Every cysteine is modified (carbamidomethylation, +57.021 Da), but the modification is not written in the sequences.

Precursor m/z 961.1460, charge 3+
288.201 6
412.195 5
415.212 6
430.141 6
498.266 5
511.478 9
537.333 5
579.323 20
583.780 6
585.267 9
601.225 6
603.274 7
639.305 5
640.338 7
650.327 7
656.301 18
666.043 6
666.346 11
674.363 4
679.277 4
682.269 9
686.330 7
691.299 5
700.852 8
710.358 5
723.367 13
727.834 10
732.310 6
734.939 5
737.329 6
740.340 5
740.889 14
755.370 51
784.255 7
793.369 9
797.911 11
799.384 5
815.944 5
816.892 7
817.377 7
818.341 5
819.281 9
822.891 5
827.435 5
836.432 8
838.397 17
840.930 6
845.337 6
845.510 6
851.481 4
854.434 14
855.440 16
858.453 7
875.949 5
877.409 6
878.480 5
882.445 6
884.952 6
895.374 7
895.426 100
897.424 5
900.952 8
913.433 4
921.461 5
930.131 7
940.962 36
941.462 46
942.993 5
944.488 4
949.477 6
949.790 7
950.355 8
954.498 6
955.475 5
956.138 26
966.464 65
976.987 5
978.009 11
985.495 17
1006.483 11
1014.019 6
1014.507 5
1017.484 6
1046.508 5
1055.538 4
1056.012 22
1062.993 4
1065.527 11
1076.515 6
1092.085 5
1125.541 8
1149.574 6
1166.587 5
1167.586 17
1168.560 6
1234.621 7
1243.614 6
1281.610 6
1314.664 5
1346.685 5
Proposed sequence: no reliable match

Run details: Digestion of the proteins employed trypsin. The instrument used was maXis.